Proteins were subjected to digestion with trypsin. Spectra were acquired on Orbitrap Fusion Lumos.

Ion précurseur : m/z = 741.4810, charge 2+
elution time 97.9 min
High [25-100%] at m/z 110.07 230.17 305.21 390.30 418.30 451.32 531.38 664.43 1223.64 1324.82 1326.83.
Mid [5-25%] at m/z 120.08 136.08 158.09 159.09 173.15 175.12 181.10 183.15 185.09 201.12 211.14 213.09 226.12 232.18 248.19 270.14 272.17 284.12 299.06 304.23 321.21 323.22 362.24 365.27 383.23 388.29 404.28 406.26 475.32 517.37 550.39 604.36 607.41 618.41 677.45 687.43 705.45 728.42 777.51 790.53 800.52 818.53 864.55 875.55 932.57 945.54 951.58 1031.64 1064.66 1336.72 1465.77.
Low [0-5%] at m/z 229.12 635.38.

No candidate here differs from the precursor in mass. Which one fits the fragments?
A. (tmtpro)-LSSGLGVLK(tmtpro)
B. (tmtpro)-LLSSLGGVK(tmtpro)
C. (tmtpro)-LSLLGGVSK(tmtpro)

The answer is B. In terms of matched b and y ions, the counts are 4 for A, 16 for B and 6 for C.

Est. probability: 99%
Peak annotations: 451.32 -> y1; 550.39 -> y2; 607.41 -> y3; 664.43 -> y4; 777.51 -> y5; 864.55 -> y6; 951.58 -> y7; 1064.66 -> y8; 418.30 -> b1; 531.38 -> b2; 618.41 -> b3; 705.45 -> b4; 818.53 -> b5; 875.55 -> b6; 932.57 -> b7; 1031.64 -> b8; 687.43 -> b4-H2O; 800.52 -> b5-H2O; 390.30 -> a1; 677.45 -> a4; 790.53 -> a5; 201.12 -> LS internal; 305.21 -> intact tag